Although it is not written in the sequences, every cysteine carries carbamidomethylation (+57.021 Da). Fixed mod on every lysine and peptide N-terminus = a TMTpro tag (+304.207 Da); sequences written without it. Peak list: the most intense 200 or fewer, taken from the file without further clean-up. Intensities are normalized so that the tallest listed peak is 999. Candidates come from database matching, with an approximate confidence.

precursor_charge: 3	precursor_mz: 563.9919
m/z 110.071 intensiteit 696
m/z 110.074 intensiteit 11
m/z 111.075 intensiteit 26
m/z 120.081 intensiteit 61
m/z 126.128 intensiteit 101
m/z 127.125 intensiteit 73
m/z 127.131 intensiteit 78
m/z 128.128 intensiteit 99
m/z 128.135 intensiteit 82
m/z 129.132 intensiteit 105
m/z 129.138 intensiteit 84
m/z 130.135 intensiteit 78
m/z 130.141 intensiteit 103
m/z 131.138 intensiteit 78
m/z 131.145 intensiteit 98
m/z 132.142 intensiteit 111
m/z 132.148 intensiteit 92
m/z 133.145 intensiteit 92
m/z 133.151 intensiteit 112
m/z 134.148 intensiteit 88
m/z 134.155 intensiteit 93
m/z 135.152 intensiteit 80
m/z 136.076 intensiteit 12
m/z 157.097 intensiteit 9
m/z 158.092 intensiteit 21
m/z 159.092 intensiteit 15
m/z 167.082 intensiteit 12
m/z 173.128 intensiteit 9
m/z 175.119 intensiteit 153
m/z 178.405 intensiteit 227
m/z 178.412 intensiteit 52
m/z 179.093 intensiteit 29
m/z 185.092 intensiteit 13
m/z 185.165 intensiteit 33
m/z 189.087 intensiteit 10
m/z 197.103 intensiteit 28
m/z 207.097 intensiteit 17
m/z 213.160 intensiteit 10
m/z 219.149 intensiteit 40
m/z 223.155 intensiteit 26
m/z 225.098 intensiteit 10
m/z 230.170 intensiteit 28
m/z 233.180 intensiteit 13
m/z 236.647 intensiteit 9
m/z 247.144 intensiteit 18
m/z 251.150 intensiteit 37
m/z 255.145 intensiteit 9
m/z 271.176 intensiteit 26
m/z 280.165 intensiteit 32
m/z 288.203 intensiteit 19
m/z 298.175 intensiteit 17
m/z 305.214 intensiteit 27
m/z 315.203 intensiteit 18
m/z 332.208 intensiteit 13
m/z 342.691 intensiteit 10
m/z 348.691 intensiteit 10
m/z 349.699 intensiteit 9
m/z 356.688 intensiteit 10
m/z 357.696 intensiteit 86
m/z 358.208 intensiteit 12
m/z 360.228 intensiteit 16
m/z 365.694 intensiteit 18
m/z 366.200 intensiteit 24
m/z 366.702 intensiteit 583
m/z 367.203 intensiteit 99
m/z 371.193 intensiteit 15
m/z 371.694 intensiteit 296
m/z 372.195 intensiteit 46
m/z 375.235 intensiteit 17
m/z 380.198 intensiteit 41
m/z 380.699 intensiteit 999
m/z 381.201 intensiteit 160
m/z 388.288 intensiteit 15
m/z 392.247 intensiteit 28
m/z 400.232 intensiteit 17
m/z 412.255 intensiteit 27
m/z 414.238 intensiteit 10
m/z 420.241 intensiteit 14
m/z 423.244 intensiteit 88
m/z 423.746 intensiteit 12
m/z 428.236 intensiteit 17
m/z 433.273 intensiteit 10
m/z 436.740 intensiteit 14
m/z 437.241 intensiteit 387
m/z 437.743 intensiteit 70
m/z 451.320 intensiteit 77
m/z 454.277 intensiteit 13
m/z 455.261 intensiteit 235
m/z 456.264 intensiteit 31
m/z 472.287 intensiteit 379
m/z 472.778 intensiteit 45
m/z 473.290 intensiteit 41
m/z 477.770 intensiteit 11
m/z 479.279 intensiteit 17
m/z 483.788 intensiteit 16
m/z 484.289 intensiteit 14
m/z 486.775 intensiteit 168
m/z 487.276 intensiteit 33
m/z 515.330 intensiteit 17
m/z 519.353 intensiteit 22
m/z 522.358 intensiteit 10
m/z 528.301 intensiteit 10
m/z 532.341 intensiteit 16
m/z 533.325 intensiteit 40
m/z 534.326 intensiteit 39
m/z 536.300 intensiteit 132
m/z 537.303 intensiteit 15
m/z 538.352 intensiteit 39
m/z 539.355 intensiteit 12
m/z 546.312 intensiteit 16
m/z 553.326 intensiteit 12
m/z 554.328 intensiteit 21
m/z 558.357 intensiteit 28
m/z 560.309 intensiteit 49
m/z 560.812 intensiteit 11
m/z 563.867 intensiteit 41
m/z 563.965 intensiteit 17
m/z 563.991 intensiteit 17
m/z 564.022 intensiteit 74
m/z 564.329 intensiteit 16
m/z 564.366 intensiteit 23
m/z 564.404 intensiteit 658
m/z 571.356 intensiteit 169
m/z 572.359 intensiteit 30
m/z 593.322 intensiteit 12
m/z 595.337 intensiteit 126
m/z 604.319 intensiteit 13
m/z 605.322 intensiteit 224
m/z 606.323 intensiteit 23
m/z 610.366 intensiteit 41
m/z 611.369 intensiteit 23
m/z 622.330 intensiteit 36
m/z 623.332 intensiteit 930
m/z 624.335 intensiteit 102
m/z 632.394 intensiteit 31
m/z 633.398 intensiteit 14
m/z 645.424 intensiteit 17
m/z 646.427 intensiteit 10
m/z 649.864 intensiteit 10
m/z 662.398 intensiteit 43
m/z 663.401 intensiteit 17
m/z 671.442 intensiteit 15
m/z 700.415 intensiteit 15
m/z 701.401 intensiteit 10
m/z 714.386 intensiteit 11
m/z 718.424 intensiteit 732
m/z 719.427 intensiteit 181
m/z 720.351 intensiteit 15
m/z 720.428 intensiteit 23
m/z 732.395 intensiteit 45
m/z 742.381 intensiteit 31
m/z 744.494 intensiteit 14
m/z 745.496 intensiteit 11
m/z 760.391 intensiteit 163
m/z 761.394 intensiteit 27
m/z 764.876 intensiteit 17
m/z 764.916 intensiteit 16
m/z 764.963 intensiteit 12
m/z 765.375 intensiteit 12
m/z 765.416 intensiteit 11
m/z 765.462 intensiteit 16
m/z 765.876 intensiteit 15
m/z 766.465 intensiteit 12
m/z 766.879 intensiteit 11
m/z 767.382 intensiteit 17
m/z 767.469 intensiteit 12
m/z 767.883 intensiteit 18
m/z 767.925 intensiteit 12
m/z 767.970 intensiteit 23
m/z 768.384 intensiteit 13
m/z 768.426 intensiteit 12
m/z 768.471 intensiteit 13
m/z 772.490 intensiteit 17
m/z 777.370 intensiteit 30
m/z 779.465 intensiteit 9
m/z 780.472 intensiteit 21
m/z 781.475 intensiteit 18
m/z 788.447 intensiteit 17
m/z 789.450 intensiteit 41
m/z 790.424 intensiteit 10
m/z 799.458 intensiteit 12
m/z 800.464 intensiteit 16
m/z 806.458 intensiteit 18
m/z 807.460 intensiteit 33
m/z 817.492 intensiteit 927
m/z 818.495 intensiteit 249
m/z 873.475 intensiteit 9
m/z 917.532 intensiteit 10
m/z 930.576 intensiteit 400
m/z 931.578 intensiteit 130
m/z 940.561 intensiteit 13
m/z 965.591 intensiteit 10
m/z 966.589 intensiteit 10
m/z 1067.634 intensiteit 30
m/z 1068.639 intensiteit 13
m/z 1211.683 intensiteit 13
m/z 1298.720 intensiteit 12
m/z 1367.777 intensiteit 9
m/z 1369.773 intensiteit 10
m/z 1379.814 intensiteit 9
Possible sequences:
#1 SSGSHLVFVPSLR (0.99)
Modifications: only the fixed ones
Elemental formula: C70[13C]7H125N19[15N]2O21
Calculated monoisotopic mass: 1688.9534 Da
Precursor error: +0.3 ppm
Explained intensity: 75%
Bonds covered: 12 of 12
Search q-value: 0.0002
Protein match: DNA polymerase alpha subunit B (POLA2, Q14181)
Neutral mass: 1688.954 Da
Annotation: imm H = 110.07, imm H isotope = 111.08, imm F = 120.08, tag reporter = 126.13, tag reporter = 127.13, tag reporter = 127.13, tag reporter = 128.13, tag reporter = 128.14, tag reporter = 129.13, tag reporter = 129.14, tag reporter = 130.14, tag reporter = 130.14, tag reporter = 131.14, tag reporter = 131.15, tag reporter = 132.14, tag reporter = 132.15, tag reporter = 133.15, tag reporter = 133.15, tag reporter = 134.15, tag reporter = 134.16, tag reporter = 135.15, int PS-CO = 157.10, y(1)-NH3 = 158.09, int PS-H2O = 167.08, y(1) = 175.12, int PS = 185.09, int LV-CO = 185.17, int SH-CO = 197.10, int LV = 213.16, int VF-CO = 219.15, int HL-CO = 223.16, int SH = 225.10, y(4)++ = 236.65, int VF = 247.14, int HL = 251.15, y(2)-NH3 = 271.18, int PSL-H2O = 280.17, y(2) = 288.20, int PSL = 298.18, cleaved tag = 305.21, y(3)-NH3 = 358.21, int LVF = 360.23, b(5)-H2O++ = 371.69, b(5)-H2O++ isotope = 372.20, y(3) = 375.24, b(5)++ = 380.70, b(5)++ isotope = 381.20, b(1) = 392.25, b(6)-H2O++ = 428.24, b(6)++ = 437.24, b(6)++ isotope = 437.74, y(4)-H2O = 454.28, y(4)-NH3 = 455.26, y(4)-NH3 isotope = 456.26, y(4) = 472.29, y(4) isotope = 473.29, b(7)-H2O++ = 477.77, b(2) = 479.28, b(7)++ = 486.78, b(7)++ isotope = 487.28, b(3) = 536.30, b(3) isotope = 537.30, y(5)-NH3 = 554.33, b(8)++ = 560.31, b(8)++ isotope = 560.81, parent+++ = 563.99, parent+++ isotope = 564.33, y(5) = 571.36, y(5) isotope = 572.36, a(4) = 595.34, b(4)-H2O = 605.32, b(4)-H2O isotope = 606.32, b(4) = 623.33, b(4) isotope = 624.34, y(12)++ = 649.86, y(6)-H2O = 700.42, y(6)-NH3 = 701.40, y(6) = 718.42, y(6) isotope = 719.43, y(6) 2nd isotope = 720.43, a(5) = 732.40, b(5)-H2O = 742.38, b(5) = 760.39, b(5) isotope = 761.39, y(7)-NH3 = 800.46, y(7) = 817.49, y(7) isotope = 818.50, b(6) = 873.48, y(8) = 930.58, y(8) isotope = 931.58, y(9) = 1067.63, y(9) isotope = 1068.64, y(11) = 1211.68, y(12) = 1298.72

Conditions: Biological source: Homo sapiens. Proteolysis was carried out with trypsin. Fragmentation by HCD; spectra measured on Orbitrap Fusion Lumos.